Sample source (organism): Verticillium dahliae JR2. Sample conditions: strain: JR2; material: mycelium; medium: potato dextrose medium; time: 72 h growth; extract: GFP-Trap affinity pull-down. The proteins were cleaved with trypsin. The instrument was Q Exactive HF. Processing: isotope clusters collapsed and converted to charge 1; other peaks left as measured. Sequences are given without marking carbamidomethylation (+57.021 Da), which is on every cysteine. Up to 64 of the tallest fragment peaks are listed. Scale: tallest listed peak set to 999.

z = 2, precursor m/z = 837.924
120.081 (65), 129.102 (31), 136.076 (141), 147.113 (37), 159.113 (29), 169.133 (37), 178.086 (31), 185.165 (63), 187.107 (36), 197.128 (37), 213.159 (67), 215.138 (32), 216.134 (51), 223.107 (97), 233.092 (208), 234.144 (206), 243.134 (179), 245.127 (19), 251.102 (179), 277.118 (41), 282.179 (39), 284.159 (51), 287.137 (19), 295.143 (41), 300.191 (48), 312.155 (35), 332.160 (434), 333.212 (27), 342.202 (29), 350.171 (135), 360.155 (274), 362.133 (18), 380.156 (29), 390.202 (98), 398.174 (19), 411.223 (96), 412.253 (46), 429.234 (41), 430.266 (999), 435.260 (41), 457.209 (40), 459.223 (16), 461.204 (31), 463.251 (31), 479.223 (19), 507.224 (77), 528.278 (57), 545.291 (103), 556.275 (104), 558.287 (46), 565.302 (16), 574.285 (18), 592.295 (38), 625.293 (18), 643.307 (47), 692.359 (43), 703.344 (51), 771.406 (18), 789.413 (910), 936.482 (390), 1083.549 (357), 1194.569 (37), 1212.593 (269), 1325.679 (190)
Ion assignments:
430.27  y4
789.41  y7
332.16  b3-H2O
936.48  y8
1083.55  y9
360.16  int PFD
1212.59  y10
233.09  b2-H2O
234.14  y2
1325.68  y11
243.13  int LE
251.10  b2
136.08  imm Y
350.17  b3
556.28  int PFDPV
545.29  y5
390.20  int LEF
223.11  a2
507.22  int FPFD
213.16  int VL
120.08  imm F
185.17  int VL-CO
284.16  int PVS
216.13  y2-H2O
300.19  int SVL
643.31  int PFDPVS
412.25  y4-H2O
692.36  y6
295.14  int FF
435.26  a4
429.23  int SVLE
277.12  int EF
457.21  int PFDP
282.18  int SVL-H2O
592.30  b5
169.13  int PV-CO
197.13  int PV
147.11  y1
187.11  int SV
312.16  int DPV
215.14  int LE-CO
129.10  y1-H2O
463.25  b4
159.11  int SV-CO
342.20  int VLE
333.21  y3
245.13  int FP
574.29  b5-H2O
771.41  y7-H2O
459.22  int FDPV
Best candidate: YSVLEFFPFDPVSK (99%)
Modified residues: none
Chemical formula: C83H115N15O22
Monoisotopic mass: 1673.8341 Da
Intensity explained: 93%
Backbone bonds with an ion: 12 of 13
Protein: Plasma membrane ATPase (BJF96_g5017, A0A2J8C3N6)
Protein positions: 448-461
Organism: Verticillium dahliae
Observed mass: 1673.833 Da